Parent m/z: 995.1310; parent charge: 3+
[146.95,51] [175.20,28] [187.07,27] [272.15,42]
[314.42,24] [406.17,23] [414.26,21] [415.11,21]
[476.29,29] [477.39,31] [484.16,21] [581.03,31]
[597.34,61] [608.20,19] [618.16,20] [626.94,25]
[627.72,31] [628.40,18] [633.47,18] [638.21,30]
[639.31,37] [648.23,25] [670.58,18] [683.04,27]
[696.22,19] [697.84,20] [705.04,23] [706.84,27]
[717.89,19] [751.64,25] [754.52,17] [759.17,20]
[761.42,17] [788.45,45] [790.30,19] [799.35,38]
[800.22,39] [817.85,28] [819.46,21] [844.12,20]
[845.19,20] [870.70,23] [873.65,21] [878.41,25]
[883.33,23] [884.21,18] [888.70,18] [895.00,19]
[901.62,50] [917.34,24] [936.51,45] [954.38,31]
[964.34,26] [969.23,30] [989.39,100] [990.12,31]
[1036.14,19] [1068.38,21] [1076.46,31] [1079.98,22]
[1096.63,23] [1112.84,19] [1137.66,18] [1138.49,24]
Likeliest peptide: RDPQGDDVAIDILYC[+57.0215]GVC[+57.0215]HSDLHTAR
Probability: 99%
Modified residues: carbamidomethylation on C15 and carbamidomethylation on C18 | Chemical formula: C124H195N39O43S2 | Cleavages seen: 15 of 25 | Protein match: NAD(P)-dependent alcohol dehydrogenase (N4G62_17210, A0ABU5LV14)
Ions assigned:
| m/z | ion |
|---|---|
| 175.20 | y1 |
| 272.15 | b2 |
| 484.16 | y4 |
| 597.34 | y5 |
| 626.94 | y11 2+ |
| 648.23 | b12 2+ |
| 705.04 | b13 2+ |
| 706.84 | y12 2+ |
| 788.45 | y13 2+ |
| 799.35 | y7 |
| 845.19 | y14 2+ |
| 883.33 | b8 |
| 895.00 | b16 2+ |
| 901.62 | y15 2+ |
| 936.51 | y8 |
| 954.38 | b9 |
| 989.39 | precursor-H2O 3+ |
| 1096.63 | y9 |

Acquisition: The study's record names Rhizobium sp. Leaf68 and Sphingomonas sp. Leaf257. The protein sample was treated with trypsin for digestion. Instrument = Orbitrap Fusion; fragmentation = HCD. Fragments were measured at unit resolution, so match them within 0.5 m/z.